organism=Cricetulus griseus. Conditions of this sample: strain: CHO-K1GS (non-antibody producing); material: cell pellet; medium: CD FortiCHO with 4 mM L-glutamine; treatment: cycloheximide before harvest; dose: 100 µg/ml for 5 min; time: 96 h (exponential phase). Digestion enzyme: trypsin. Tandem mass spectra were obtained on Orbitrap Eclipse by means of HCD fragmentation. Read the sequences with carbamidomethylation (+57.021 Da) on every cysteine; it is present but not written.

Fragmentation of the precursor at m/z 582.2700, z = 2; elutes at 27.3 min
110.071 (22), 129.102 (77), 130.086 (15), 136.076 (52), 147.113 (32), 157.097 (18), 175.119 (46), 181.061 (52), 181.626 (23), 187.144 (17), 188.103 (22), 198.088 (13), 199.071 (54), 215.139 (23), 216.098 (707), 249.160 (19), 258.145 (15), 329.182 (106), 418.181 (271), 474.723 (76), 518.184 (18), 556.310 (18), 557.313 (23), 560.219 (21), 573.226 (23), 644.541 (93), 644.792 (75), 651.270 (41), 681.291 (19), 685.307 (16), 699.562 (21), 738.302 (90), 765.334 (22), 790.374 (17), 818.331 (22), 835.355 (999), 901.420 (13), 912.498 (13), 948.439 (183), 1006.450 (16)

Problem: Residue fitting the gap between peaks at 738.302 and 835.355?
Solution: The peaks are 97.053 apart, matching proline (P) with residue mass 97.053.

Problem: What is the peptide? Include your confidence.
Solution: SQLPSGCQMR, probability 0.99

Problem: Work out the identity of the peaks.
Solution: 175.12 -> y1; 651.27 -> y5; 738.30 -> y6; 835.36 -> y7; 418.18 -> y7(2+); 948.44 -> y8; 474.72 -> y8(2+); 216.10 -> b2; 329.18 -> b3; 818.33 -> y7-17; 198.09 -> b2-18; 199.07 -> b2-17; 188.10 -> a2

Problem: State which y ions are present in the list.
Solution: y1, y5, y6, y7 and y8.

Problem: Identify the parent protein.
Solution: Midasin (Mdn1, A0A9J7FJL6), residues 4357 to 4366 (other genes whose proteins hold it: 1).

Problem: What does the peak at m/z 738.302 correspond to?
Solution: m/z 738.302 represents y6, namely the last 6 residues (SGCQMR), charge 1+.